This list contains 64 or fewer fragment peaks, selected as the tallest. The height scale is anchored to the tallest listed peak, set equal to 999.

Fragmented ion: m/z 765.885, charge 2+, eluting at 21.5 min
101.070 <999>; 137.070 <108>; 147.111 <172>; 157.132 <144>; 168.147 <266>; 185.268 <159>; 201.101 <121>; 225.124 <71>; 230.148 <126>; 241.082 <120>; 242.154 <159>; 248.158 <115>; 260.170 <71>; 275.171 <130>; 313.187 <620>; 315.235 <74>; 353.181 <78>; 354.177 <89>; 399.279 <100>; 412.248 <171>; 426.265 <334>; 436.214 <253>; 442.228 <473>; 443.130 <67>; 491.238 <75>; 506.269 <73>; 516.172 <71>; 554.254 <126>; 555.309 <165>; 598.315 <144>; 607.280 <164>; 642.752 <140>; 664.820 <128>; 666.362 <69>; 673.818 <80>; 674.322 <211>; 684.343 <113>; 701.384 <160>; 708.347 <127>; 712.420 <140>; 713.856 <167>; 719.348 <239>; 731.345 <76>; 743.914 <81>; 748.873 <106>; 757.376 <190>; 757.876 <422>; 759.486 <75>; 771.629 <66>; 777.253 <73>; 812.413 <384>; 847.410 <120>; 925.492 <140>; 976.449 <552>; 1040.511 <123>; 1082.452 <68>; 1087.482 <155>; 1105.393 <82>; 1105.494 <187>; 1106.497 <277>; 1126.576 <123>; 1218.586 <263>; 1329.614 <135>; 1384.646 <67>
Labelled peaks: 147.111 y1 +K; 248.158 y2 +T; 491.238 y4 +NE; 719.348 y6 +LD; 847.410 y7 +Q; 976.449 y8 +E; 1105.494 y9 +E; 1218.586 y10 +L; 673.818 y11(2+) +Q; 313.187 b3 +IAQ; 426.265 b4 +L; 555.309 b5 +E; 684.343 b6 +E; 812.413 b7 +Q; 925.492 b8 +L; 1040.511 b9 +D; 1384.646 b12 +NET; 230.148 y2-18; 1087.482 y9-18; 1329.614 y11-17; 664.820 y11-18(2+); 157.132 a2; 757.376 precursor-17(2+); 442.228 internal-AQLE; 101.070 imm. Q
Likeliest peptide: IAQLEEQLDNETK
Reliability: 99%
Mods: none | Molecular formula: C64H107N17O26 | Calculated mass: 1529.7573 Da | Share of listed intensity explained: 55% | Bonds covered: 10 of 12 | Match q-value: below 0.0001 | Protein match: Myosin-9 (MYH9, P35579) | Precursor neutral mass: 1529.755 Da

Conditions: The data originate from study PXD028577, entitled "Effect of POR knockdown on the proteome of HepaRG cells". The sample was prepared from Homo sapiens. Sample conditions: strain: HepaRG; material: differentiated HepaRG cells; genotype: vector control. enzyme=trypsin. Instrument of acquisition: 6550 iFunnel Q-TOF LC/MS.